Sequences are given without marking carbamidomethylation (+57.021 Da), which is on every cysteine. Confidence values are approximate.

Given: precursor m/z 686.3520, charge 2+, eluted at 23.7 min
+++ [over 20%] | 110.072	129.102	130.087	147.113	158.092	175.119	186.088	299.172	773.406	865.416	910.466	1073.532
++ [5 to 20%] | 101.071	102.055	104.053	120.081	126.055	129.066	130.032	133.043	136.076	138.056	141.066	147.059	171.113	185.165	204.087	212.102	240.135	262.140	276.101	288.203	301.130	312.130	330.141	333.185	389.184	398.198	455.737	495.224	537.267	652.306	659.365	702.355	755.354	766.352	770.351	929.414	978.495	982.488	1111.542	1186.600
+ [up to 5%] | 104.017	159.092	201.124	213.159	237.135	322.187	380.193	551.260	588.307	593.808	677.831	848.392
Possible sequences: {"NAIYHNSHLFR": "99%"}
PTMs: none | Monoisotopic mass: 1370.6844 Da | Share of listed intensity explained: 45% | Backbone bonds with an ion: 7 of 10 | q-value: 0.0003 | Observed mass: 1370.689 Da
Fragment annotation: 110.072 imm. H | 120.081 imm. F | 136.076 imm. Y | 158.092 a2+ | 175.119 y1+ | 186.088 b2+ | 299.172 b3+ | 301.130 int(YH) | 322.187 y2+ | 455.737 y7++ | 537.267 y8++ | 593.808 y9++ | 659.365 y5+ | 677.831 prec-NH3++ | 773.406 y6+ | 910.466 y7+ | 1073.532 y8+ | 1186.600 y9+

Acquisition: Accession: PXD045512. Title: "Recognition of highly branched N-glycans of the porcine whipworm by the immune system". Sample source (organism): Trichuris suis. The study characterises N-glycans of the porcine whipworm Trichuris suis and tests their recognition by lectins, C-reactive protein and infected pig sera using a natural glycan microarray. The deposited LC-MS/MS run is a proteomic identification of a selected SDS-PAGE gel band from worm material. Digestion protease: trypsin. Instrument | Q Exactive.